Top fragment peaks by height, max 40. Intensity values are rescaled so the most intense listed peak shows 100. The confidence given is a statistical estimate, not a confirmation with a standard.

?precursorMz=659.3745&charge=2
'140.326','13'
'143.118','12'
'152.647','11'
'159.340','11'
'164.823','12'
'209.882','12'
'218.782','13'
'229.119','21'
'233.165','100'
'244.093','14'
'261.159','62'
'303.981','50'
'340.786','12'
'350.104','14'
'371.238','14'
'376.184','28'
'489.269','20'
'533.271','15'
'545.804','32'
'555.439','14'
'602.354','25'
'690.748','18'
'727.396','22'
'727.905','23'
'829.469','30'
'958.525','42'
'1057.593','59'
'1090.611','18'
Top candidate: FLVENILLNDK
Confidence in the match: 0.99
Modified residues: none; Elemental formula: C61H100N14O18; Calculated mass: 1316.7340 Da; Precursor error: +0.3 ppm; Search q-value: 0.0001; Organism: Danio rerio; Neutral mass: 1316.734 Da; Order not fixed by the main ion series: F1-L2, N5-I6, N9-K11
Ions assigned: {"y(3)": 376.184, "y(5)": 602.354, "y(8)": 958.525, "y(9)": 1057.593, "b(2)": 261.159, "b(4)": 489.269, "a(2)": 233.165, "int(VE)": 229.119, "int(EN)": 244.093}

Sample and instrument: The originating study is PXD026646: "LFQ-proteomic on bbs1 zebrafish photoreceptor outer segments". Biological source: Danio rerio. Study of the role of Bbs1/BBSome in zebrafish photoreceptor outer segment protein composition. Outer segments were mechanically isolated and sucrose-gradient enriched from adult (5 month) zygotic bbs1 mutants and wild-type sibling controls (4 pooled samples each) and analysed by label-free quantitative proteomics. Sample conditions: material: photoreceptor outer segments (retina); genotype: bbs1 knockout; time: adult, 5 months; extract: sucrose gradient enriched outer segments. Cleavage enzyme: trypsin. Spectra from Q Exactive HF, fragmentation method HCD.